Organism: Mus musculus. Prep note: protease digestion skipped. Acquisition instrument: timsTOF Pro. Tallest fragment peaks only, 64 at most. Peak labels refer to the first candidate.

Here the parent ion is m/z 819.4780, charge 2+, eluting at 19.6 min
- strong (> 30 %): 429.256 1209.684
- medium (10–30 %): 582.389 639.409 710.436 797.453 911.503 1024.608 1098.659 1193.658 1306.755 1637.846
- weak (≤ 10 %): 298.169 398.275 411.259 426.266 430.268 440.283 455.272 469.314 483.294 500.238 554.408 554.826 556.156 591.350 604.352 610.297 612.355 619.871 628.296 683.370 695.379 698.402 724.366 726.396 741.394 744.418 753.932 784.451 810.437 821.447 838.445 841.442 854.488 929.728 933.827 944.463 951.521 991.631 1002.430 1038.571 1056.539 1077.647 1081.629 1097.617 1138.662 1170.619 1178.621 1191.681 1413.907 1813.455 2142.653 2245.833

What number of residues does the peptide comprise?
Length: 18 residues.

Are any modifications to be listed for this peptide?
No, none.

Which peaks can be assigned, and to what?
784.451 y8 | 469.314 b5 | 582.389 b6 | 639.409 b7 | 1024.608 b12 | 1081.629 b13 | 1209.684 b14 | 1306.755 b15 | 753.932 b17²⁺ | 411.259 y4-H2O | 1191.681 b14-H2O | 398.275 int. KVAV

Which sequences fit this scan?
1. AKVAVLGASGGIGQPLSL (0.99)

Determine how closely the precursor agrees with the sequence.
The expected m/z is 819.4829, making the error -6.0 ppm.

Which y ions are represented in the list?
y8.